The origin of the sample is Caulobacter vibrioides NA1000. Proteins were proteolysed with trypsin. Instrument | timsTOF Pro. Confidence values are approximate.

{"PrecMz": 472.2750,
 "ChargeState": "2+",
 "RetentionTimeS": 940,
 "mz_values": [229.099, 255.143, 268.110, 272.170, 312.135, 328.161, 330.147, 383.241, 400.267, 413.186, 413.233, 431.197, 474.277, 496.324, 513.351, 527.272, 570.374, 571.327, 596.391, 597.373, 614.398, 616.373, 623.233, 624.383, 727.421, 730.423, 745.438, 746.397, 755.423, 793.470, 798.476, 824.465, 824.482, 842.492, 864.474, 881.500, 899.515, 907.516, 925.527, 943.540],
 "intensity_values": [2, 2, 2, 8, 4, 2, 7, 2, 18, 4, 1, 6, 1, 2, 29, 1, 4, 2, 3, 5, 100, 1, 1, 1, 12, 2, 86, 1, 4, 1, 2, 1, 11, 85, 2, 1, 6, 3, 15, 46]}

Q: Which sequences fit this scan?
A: TPMTLKPR
Conf.: firm, 99%
Runners-up: none in contention

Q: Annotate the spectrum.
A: y2 272.170, y3 400.267, y4 513.351, y5 614.398, y6 745.438, y7 842.492, b3 330.147, b4 431.197, y2-NH3 255.143, y3-NH3 383.241, y4-NH3 496.324, y5-H2O 596.391, y5-NH3 597.373, y6-H2O 727.421, y7-H2O 824.482, y7-NH3^2+ 413.233, b3-H2O 312.135, b4-H2O 413.186, precursor 943.540, internal PM 229.099, internal MTLK 474.277, internal PMTLK 571.327

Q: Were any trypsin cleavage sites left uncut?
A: Zero missed sites.

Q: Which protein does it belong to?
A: Translation initiation factor IF-2 (infB, Q9AC25), residues 14 to 21.

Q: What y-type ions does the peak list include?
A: y2, y3, y4, y5, y6 and y7.

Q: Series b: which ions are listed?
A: b3 and b4.